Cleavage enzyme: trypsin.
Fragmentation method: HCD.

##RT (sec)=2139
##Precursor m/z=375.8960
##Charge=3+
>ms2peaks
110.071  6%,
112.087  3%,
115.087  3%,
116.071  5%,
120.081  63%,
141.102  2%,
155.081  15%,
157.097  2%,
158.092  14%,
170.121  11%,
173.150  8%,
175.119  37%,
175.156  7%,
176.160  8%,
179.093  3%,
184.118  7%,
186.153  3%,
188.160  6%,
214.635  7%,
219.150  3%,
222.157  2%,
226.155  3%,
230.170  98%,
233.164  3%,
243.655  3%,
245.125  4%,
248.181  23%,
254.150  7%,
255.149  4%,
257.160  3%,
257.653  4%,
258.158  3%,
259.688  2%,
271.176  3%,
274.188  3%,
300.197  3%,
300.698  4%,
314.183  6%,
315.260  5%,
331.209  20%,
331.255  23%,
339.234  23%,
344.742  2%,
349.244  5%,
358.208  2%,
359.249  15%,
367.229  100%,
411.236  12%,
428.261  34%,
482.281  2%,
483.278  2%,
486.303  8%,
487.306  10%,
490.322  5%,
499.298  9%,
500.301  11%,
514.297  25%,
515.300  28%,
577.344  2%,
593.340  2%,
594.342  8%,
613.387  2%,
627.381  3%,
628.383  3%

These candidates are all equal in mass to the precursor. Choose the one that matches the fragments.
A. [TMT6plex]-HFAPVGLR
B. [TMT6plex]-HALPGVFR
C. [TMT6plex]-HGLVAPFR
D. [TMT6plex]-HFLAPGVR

Answer D: [TMT6plex]-HFLAPGVR. Ion types: b and y; matched: 6 for A, 3 for B, 3 for C and 11 for D.

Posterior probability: 99%
Peak identities:
m/z 175.119: y1
m/z 274.188: y2
m/z 331.209: y3
m/z 428.261: y4
m/z 214.635: y4^2+
m/z 499.298: y5
m/z 367.229: b1
m/z 184.118: b1^2+
m/z 514.297: b2
m/z 257.653: b2^2+
m/z 627.381: b3
m/z 158.092: y1-17
m/z 257.160: y2-17
m/z 314.183: y3-17
m/z 411.236: y4-17
m/z 339.234: a1
m/z 486.303: a2
m/z 155.081: internal PG
m/z 157.097: internal GV
m/z 254.150: internal PGV
m/z 110.071: immonium H
m/z 112.087: immonium R-17
m/z 120.081: immonium F
m/z 230.170: tag ion